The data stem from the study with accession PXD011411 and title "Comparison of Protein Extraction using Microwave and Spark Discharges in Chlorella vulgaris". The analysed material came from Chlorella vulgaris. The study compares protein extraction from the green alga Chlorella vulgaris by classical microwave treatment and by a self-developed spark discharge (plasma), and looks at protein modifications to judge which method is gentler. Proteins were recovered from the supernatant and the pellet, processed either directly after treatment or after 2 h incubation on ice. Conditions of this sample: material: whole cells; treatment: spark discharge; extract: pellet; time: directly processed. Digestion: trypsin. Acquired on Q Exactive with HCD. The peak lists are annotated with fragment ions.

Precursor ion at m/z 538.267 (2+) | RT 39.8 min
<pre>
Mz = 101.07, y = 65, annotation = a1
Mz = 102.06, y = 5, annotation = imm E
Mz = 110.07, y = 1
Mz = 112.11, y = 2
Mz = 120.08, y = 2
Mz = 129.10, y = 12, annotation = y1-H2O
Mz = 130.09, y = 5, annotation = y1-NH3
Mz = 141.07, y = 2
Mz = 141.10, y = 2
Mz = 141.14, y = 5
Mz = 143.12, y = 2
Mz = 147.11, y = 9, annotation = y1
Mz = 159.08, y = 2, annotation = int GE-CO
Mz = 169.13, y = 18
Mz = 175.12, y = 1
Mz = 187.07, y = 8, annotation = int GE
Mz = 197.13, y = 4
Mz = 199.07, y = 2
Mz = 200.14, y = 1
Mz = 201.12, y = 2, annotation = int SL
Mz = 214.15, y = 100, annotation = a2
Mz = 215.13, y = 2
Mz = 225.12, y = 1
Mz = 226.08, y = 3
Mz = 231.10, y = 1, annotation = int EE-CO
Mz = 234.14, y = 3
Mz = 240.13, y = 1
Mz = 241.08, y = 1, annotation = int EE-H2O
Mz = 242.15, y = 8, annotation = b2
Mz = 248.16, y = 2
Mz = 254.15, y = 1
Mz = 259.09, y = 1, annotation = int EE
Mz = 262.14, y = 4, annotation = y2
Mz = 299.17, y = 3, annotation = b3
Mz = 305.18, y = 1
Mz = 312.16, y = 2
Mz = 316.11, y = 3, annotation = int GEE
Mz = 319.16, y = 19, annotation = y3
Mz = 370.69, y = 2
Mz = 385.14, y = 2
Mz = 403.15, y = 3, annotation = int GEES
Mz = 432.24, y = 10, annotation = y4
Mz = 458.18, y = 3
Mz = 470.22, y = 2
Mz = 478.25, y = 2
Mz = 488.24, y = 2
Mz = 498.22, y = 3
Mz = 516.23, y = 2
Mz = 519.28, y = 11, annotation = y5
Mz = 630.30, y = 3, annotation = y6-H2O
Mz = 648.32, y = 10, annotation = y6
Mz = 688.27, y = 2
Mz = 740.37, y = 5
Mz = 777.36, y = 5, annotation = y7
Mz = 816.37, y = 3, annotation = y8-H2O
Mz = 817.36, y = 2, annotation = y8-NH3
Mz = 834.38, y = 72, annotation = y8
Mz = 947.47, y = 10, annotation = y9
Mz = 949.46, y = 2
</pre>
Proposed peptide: (cam)-ALGEESLGDK
Confidence: likely
Alternatives: none found
Neutral mass: 1074.519 Da